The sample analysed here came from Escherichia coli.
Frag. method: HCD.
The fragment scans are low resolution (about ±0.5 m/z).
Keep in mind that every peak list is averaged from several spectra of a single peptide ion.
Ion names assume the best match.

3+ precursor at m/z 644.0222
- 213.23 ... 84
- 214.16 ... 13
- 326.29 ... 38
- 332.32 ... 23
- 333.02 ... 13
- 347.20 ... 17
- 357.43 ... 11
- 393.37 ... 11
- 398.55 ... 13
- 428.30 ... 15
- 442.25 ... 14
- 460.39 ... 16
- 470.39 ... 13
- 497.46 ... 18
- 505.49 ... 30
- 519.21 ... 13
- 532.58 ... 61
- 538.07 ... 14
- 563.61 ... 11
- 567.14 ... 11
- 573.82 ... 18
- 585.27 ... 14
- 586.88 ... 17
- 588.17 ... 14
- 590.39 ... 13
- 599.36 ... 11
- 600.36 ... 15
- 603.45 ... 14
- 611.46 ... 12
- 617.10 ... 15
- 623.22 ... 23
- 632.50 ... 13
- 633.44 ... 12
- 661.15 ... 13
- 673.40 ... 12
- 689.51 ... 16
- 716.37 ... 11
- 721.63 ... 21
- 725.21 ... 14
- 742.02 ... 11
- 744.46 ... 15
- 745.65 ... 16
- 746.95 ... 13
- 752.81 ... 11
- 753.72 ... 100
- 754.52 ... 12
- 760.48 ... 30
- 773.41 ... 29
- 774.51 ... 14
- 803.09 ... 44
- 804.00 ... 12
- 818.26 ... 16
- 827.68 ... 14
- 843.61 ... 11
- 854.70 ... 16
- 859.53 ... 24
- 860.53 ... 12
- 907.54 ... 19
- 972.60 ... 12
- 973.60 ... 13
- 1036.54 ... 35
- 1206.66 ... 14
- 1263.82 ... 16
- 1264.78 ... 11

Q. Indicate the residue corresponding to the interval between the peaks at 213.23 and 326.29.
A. Gap: 113.06 | Match: leucine or isoleucine (L/I) | Residue mass: 113.08

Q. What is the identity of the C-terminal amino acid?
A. The residue is lysine (K).

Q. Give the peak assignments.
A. 753.72: y16(2+), 213.23: b2, 803.09: y17(2+), 326.29: b3, 1036.54: y9, 760.48: y7, 859.53: y18(2+), 907.54: y8, 1263.82: y12, 689.51: y6, 460.39: y4, 725.21: y15(2+), 1206.66: y11, 632.50: y12(2+), 1264.78: y12+i

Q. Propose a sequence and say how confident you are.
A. IVIVGGGAGGLEM[Oxidation]ATQL[Label:13C(6)]GHK
ID confidence: 99%

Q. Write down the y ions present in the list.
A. y4, y6, y7, y8, y9, y11, y12, y15, y16, y17 and y18.

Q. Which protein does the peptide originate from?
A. Type II NADH:quinone oxidoreductase (ndh, P00393), residues 8 to 27.